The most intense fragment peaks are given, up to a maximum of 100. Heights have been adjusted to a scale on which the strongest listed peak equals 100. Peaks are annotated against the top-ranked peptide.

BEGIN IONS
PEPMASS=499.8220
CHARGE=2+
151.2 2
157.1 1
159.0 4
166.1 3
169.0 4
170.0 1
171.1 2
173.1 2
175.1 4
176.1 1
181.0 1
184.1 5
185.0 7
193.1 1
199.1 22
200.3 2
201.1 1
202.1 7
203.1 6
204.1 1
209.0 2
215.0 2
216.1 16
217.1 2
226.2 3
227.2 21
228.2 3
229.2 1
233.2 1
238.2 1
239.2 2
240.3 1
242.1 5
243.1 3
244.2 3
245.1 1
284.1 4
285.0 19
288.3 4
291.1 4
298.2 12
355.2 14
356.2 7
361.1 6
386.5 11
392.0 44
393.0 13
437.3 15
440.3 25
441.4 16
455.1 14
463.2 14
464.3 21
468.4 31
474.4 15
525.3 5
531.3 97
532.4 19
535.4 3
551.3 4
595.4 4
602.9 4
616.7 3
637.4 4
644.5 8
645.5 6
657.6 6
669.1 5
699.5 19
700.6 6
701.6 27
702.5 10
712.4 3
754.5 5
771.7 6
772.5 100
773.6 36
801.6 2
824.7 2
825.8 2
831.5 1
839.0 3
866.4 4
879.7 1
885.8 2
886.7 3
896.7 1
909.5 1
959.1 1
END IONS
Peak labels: y1 175.1, y2 288.3, y4 474.4, y5 531.3, y6 644.5, y7 701.6, y8 772.5, b2 227.2, b3 298.2, b4 355.2, b5 468.4, b6 525.3, y8-H2O 754.5, a2 199.1, a5 440.3, y5 13C 532.4, y7 13C 702.5, y8 13C 773.6
Likeliest peptide: LLAGIGSVLR
Est. probability: 0.99
Not ruled out: -
Modified residues: none
Theoretical neutral mass: 997.6284 Da
Intensity explained: 55%
Bond coverage: 7 of 9
Measured neutral mass: 997.629 Da

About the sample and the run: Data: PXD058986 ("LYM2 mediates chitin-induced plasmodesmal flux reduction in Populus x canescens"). The material is from Populus tremula x Populus alba. Sample details: strain: INRA 717-1B4; material: leaf; extract: chitin bead affinity pull-down, SDS-PAGE gel slice in-gel tryptic digest. Digestion protease: trypsin. Mass spectrometer used: LTQ Orbitrap Velos. Low-resolution MS/MS; allow 0.5 m/z on fragment masses.